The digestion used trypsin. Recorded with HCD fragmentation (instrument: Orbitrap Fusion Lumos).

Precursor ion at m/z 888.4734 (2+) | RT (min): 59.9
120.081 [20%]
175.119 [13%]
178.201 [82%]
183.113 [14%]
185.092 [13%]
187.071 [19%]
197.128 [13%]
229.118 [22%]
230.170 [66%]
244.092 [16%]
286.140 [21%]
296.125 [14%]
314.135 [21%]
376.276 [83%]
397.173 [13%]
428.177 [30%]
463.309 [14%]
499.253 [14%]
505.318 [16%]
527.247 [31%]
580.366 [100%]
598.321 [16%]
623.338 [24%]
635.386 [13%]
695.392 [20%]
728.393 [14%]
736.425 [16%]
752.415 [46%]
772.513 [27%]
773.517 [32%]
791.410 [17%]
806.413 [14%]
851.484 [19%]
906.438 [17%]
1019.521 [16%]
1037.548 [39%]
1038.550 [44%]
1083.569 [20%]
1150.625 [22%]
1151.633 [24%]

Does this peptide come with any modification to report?
Yes. Modification list: a TMT 6/10/11-plex tag on K15.

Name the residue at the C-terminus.
Lysine, i.e. K.

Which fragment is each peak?
y1 +K(tmt) = 376.276; y3 +GF = 580.366; y4 +D = 695.392; y5 +G = 752.415; y6 +V = 851.484; y8 +GE = 1037.548; y9 +L = 1150.625; b2 +VP = 197.128; b5 +SEN = 527.247; a5 = 499.253; int GEV = 286.140; int PSE-H2O = 296.125; int PSE = 314.135; int PSEN = 428.177; immonium F = 120.081; intact tag = 230.170; y8 isotope = 1038.550; y9 isotope = 1151.633

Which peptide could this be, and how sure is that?
VPSENVLGEVGDGFK(tmt)
Posterior probability: 99%
Competing matches: -

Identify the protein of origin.
Very long-chain specific acyl-CoA dehydrogenase, mitochondrial (Acadvl, P50544), residues 318 to 332.

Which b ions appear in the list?
b2 and b5.

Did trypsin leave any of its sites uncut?
Zero missed sites.